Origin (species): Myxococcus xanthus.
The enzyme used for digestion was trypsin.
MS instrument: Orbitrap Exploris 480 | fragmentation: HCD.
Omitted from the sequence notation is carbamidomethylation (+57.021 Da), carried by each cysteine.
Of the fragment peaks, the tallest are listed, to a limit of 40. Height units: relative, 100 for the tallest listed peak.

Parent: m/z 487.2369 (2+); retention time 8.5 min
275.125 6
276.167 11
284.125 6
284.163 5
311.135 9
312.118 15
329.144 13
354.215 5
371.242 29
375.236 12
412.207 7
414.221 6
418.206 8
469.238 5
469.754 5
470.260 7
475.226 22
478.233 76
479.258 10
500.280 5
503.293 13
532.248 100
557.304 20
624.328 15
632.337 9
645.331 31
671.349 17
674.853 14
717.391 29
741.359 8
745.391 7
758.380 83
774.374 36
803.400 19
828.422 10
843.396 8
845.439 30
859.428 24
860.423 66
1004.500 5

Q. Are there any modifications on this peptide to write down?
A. No, nothing to report.

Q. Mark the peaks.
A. {"y4": 418.206, "y5": 475.226, "y6": 532.248, "y7": 645.331, "y8": 774.374, "b3": 329.144, "b3-H2O": 311.135, "b3-NH3": 312.118, "precursor-H2O++": 478.233}

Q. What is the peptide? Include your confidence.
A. {"QAELGGGADR": 0.99}
Probable co-eluting peptide: LTSNGEPVR (2+), giving y3 371.242, y4 500.280, y5 557.304, y6 671.349, y7 758.380, y8 859.428